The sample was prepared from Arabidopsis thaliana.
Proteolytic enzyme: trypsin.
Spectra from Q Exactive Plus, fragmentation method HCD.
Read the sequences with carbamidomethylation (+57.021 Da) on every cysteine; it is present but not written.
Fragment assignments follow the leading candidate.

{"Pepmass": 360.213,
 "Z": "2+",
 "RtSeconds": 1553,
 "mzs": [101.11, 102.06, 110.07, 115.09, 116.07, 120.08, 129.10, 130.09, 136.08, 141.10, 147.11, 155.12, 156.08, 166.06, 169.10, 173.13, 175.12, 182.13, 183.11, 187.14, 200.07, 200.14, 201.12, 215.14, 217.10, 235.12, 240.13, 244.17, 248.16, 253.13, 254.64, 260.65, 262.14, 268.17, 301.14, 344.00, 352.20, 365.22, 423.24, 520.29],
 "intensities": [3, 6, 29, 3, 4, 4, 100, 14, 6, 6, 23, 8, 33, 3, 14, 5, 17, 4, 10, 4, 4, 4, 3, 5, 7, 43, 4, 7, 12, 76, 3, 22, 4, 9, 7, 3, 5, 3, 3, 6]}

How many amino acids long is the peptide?
A total of 7 residues.

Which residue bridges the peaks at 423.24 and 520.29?
A difference of 97.05 is observed; it matches proline (P), residue mass 97.05.

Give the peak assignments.
101.11 → a1
110.07 → immonium H
156.08 → y1
182.13 → b2-H2O
183.11 → b2-NH3
200.14 → b2
235.12 → y2-H2O
240.13 → internal-APA
253.13 → y2
260.65 → y5^2
268.17 → internal-PAV
352.20 → y3
365.22 → internal-PAVP
423.24 → y4
520.29 → y5

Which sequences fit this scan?
KAPAVPH - very strong